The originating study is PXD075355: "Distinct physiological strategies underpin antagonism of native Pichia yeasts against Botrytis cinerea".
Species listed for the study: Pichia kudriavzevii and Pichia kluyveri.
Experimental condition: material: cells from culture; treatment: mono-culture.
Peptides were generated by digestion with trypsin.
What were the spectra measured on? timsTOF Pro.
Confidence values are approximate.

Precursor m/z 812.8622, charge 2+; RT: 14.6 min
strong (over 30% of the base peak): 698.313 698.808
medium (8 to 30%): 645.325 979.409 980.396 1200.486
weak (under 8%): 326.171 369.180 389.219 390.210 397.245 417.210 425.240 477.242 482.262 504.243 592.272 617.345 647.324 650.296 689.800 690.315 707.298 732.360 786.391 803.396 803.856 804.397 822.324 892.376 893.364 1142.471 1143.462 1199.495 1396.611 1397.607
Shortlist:
1) DIPVGYSAN[+0.9840]DDSNTR - confident
Calculated monoisotopic mass: 1623.7013 Da
Precursor error: +5.3 ppm
Observed mass: 1623.710 Da
Peak annotations: 390.210 is y3; 477.242 is y4; 592.272 is y5; 707.298 is y6; 822.324 is y7; 893.364 is y8; 980.396 is y9; 1143.462 is y10; 1200.486 is y11; 1396.611 is y13; 698.808 is y13^2; 326.171 is b3; 425.240 is b4; 482.262 is b5; 645.325 is b6; 732.360 is b7; 803.396 is b8; 689.800 is y13-H2O^2; 397.245 is a4; 803.856 is parent-H2O^2; 504.243 is PVGYS internal; 1397.607 is y13 M+1